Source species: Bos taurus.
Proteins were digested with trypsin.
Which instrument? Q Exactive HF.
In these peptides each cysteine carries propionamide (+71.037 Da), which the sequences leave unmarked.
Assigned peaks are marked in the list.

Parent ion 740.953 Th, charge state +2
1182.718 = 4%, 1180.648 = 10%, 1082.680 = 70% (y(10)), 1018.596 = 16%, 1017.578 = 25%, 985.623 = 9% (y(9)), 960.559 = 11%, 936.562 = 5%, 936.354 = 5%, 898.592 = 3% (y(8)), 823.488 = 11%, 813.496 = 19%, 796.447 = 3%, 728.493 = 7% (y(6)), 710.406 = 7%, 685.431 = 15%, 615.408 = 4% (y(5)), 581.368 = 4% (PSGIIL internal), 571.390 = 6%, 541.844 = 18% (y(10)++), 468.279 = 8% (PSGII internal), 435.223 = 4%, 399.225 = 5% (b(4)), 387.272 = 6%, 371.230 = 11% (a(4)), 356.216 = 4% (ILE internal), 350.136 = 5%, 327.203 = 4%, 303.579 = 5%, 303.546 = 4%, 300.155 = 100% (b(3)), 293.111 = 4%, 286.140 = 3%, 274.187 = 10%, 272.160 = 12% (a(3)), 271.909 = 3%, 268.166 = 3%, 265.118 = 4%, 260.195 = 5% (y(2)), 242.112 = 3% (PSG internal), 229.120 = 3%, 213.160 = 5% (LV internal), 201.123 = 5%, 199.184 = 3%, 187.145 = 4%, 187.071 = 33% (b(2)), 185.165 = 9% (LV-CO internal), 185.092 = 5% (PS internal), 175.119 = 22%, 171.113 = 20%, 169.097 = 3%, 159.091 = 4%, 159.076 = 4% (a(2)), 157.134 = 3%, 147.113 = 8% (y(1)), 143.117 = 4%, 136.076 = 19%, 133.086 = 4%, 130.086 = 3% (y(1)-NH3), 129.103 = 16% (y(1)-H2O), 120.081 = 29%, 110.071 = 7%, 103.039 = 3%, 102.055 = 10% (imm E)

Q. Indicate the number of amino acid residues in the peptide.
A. It contains 14 residues.

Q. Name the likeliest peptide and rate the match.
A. GELVPSGIILELLK - 0.99
Likely also present: LGEYGFQNALIVR (2+, m/z 740.40): b(2) 171.11, y(1) 175.12, y(2) 274.19, y(3) 387.27, y(5) 571.39, y(6) 685.43, y(7) 813.50, y(8) 960.56, y(9) 1017.58, y(10) 1180.65